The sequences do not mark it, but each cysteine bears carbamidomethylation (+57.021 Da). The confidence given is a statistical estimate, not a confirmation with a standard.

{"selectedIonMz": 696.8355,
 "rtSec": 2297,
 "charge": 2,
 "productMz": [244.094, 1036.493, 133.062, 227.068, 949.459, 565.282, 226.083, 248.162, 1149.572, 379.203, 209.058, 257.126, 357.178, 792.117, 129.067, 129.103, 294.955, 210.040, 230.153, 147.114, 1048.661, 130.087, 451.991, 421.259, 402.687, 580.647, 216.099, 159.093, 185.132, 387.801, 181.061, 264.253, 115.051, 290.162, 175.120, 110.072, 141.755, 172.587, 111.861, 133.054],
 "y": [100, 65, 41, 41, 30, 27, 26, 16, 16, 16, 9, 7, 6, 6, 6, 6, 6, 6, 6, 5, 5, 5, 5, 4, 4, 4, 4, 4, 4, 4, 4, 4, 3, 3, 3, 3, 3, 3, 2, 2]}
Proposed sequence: DQLSGAQQWMTK
Reliability: 99%
Modified residues: none; Chemical formula: C59H93N17O20S; Error: +4.4 ppm
Fragment ions: internal GA 129.067; y1-H2O 129.103; y1-NH3 130.087; y1 147.114; Imm-W 159.093; a2 216.099; b2-H2O 226.083; b2-NH3 227.068; y2-H2O 230.153; b2 244.094; y2 248.162; internal QQ 257.126; b3 357.178; y3 379.203; y6-NH3++ 402.687; y4 565.282; y8 949.459; y9 1036.493; y10 1149.572

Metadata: The sample is from Homo sapiens. Fragmentation used: HCD.